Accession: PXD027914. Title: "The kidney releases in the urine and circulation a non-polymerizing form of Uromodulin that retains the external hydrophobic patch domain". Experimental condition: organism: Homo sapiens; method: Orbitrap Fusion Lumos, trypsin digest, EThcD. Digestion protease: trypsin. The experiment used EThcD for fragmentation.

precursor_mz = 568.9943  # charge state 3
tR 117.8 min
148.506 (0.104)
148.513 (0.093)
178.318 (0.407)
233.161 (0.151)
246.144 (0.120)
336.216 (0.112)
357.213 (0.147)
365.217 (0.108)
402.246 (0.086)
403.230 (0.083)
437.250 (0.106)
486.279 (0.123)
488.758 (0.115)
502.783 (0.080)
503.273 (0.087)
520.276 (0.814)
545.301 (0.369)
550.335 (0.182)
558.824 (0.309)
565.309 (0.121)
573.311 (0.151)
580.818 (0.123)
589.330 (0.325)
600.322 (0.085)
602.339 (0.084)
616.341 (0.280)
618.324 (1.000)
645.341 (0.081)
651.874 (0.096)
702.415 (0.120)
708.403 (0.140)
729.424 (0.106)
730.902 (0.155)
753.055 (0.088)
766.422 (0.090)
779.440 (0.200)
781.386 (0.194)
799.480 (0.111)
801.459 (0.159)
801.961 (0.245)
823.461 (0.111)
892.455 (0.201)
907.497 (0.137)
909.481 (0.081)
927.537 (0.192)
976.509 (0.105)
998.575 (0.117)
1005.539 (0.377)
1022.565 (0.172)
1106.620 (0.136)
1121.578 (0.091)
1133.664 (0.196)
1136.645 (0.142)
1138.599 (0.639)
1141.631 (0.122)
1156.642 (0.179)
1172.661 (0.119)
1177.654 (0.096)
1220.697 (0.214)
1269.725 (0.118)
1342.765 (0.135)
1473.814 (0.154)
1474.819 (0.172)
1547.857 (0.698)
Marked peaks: c(2) (233.161) | y(3) (403.230) | c(4) (437.250) | z(4) (486.279) | c(5) (550.335) | b(11)++ (558.824) | z(5) (573.311) | y(5) (589.330) | b(12)++ (602.339) | b(13)++ (651.874) | y(6) (702.415) | c(7) (708.403) | c(8) (779.440) | z(7) (799.480) | z(15)++ (801.459) | z(15)++ 13C (801.961) | c(9) (907.497) | z(8) (927.537) | z(9) (998.575) | c(11) (1133.664) | z(11) (1156.642) | y(11) (1172.661) | c(12) (1220.697) | z(12) (1269.725) | y(13) (1342.765) | z(14) (1473.814) | z(14)+H (1474.819)
Possible identities:
* SKFGLSAAQLLSVVER [0.99]
PTMs: none
Precursor error: +2.4 ppm
Cleavages seen: 12 of 15
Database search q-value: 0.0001